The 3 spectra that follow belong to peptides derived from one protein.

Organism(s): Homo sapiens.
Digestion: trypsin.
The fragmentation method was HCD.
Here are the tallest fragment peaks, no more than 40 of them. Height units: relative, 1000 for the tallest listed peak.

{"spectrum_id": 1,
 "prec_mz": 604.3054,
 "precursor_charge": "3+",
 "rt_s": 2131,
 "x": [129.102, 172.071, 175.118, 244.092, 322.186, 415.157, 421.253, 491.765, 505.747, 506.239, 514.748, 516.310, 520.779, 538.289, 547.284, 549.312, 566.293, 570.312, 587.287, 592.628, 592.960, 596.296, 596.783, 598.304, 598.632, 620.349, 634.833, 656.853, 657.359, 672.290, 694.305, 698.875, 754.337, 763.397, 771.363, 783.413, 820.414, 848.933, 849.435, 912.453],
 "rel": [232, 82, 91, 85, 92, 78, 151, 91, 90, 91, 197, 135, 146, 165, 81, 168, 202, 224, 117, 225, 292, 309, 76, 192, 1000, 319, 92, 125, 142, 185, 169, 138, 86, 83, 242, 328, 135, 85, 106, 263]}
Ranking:
1. NGNEKEVKEYAQVFR	secure, 99%
Assignments: 172.07 b2, 175.12 y1, 244.09 internal NE, 322.19 y2, 415.16 b4, 421.25 y3, 505.75 b9-H2O²⁺, 506.24 b9-NH3²⁺, 514.75 b9²⁺, 520.78 y8²⁺, 547.28 y13³⁺, 549.31 y4, 566.29 y14³⁺, 570.31 y9²⁺, 598.30 p-H2O³⁺, 598.63 p-NH3³⁺, 620.35 y5, 634.83 y10²⁺, 672.29 b6, 698.88 y11²⁺, 754.34 b7-NH3, 763.40 y12²⁺, 771.36 b7, 783.41 y6, 820.41 y13²⁺, 848.93 y14²⁺, 849.44 y14²⁺ M+1, 912.45 y7

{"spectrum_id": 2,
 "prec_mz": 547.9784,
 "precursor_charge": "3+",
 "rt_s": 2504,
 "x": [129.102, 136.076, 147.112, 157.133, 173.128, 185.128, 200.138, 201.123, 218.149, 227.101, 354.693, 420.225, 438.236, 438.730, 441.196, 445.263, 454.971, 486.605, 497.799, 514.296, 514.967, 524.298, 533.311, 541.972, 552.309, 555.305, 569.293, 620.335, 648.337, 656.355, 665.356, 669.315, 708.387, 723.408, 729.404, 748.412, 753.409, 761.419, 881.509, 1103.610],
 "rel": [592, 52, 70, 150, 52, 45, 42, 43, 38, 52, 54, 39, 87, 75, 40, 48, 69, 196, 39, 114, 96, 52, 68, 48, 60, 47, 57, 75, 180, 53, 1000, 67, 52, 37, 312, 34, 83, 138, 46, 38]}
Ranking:
1. ALKPEVDKLN(deam)IMAAK	secure, 99%
Assignments: 129.10 y1-H2O, 147.11 y1, 157.13 a2, 185.13 b2, 200.14 y2-H2O, 201.12 y2-NH3, 218.15 y2, 227.10 internal PE, 420.23 y4, 441.20 internal PEVD, 445.26 y8²⁺, 486.61 y13³⁺, 497.80 b9²⁺, 524.30 y14³⁺, 533.31 y5, 541.97 p-H2O³⁺, 552.31 y10²⁺, 569.29 internal PEVDK, 648.34 y6, 656.36 y12-H2O²⁺, 665.36 y12²⁺, 729.40 y13²⁺, 748.41 b14²⁺, 753.41 b7, 761.42 y7, 881.51 b8, 1103.61 y10

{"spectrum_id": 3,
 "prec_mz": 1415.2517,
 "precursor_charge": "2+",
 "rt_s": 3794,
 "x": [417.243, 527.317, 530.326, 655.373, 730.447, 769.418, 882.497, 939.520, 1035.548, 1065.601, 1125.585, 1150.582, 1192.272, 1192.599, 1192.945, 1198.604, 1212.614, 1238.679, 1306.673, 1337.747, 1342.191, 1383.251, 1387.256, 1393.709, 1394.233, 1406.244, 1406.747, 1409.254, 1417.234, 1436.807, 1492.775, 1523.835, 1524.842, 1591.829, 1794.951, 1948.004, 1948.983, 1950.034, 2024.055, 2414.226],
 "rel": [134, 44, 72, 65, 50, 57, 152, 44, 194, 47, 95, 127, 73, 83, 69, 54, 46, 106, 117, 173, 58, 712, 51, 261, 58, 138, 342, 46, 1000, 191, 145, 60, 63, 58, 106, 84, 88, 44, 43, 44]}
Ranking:
1. VKAEVQNLGGELVVSGVDSAM(ox)SLIQAAK	secure, 99%
Assignments: 417.24 y4, 527.32 b5, 530.33 y5, 655.37 b6, 730.45 y7, 769.42 b7, 882.50 b8, 939.52 b9, 1035.55 y10, 1125.59 b11, 1150.58 y11, 1198.60 b24-NH3²⁺, 1238.68 b12, 1306.67 y13, 1337.75 b13, 1342.19 b27²⁺, 1383.25 p-CH4SO²⁺, 1393.71 y14, 1406.24 p-H2O²⁺, 1406.75 p-NH3²⁺, 1436.81 b14, 1492.78 y15, 1523.84 b15, 1524.84 b15 M+1, 1591.83 y16, 1794.95 b18, 1948.00 y20

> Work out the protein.
Catenin alpha-1 (CTNNA1, P35221).

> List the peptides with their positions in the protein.
ALKPEVDKLNIMAAK (179-193), NGNEKEVKEYAQVFR (410-424), VKAEVQNLGGELVVSGVDSAMSLIQAAK (796-823).

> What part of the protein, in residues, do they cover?
The protein has 906 residues and they cover 58 of them (6%).